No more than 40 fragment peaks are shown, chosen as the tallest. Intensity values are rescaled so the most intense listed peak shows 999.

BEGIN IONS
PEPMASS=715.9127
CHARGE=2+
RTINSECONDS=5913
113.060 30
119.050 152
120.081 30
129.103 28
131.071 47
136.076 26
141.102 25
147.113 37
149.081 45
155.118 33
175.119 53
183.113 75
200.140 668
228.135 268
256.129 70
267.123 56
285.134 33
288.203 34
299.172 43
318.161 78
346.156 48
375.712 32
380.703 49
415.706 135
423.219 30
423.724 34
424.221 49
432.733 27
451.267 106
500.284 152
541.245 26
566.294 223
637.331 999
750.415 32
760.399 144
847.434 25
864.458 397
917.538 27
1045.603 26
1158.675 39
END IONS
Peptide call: SK[Carbamidomethyl]LQSQLLSLEK
Probability: 35%
Alternatives: [Carbamidomethyl]-SKLQSQLLSLEK (confidence 5%)
The doubt is over which residue is modified.
Measured neutral mass: 1429.811 Da
Peaks accounted for for the leading candidate:
* 129.103 = y1-H2O
* 147.113 = y1
* 256.129 = b2-NH3
* 917.538 = y8
* 1045.603 = y9
* 1158.675 = y10

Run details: The sample: organism: Gallus gallus; fraction: high-pH fraction 7. enzyme=trypsin. Fragmentation by HCD; spectra measured on Q Exactive.